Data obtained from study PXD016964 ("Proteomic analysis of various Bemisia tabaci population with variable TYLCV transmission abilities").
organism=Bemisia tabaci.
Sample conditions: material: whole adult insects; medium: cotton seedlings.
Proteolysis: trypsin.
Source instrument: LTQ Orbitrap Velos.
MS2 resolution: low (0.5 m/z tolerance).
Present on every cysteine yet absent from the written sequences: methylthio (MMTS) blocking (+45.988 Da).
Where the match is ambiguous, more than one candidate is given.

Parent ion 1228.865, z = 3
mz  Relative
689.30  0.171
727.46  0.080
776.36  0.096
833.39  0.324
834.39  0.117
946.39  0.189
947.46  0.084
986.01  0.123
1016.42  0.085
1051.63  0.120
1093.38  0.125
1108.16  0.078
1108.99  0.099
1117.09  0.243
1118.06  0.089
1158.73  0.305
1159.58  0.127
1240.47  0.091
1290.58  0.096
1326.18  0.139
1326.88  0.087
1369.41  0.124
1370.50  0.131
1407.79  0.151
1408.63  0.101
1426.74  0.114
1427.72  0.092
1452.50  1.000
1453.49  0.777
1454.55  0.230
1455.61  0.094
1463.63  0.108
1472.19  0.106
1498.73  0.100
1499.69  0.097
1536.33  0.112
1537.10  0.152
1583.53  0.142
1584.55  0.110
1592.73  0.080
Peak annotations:
689.30 → y6
776.36 → y7
833.39 → y8
834.39 → y8 isotope
946.39 → y9
947.46 → y9 isotope
986.01 → b18-H2O++
1016.42 → b9-H2O
1051.63 → b19++
1093.38 → y10
1117.09 → b20++
1158.73 → y21++
1240.47 → y11
1290.58 → y23++
1326.18 → y24++
1369.41 → b12
1370.50 → b24++
1407.79 → y25++
1426.74 → b25++
1452.50 → y13
1453.49 → y13 isotope
1498.73 → b27++
1536.33 → y27++
1583.53 → y14
1584.55 → y14 isotope
1592.73 → y28++
Candidate sequences: {"EGVTNLEQYACDPAHANELMPDFFLGSPSDQSR": "highly likely, 90%"}
PTMs: only the fixed ones; Chemical formula: C157H234N42O55S3; Calculated monoisotopic mass: 3683.5967 Da; Explained intensity: 77%; Backbone bonds with an ion: 14 of 32; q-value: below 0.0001; Source protein: Hydroxysteroid dehydrogenase-like protein 2 (BEMITA_LOCUS8450, A0A9P0AFU0); Position in protein: 253-285; Measured neutral mass: 3683.573 Da; Order not shown by the fragments: E1-N5, E7-Q8, C11-D12, P13-L19, P21-D22, P28-R33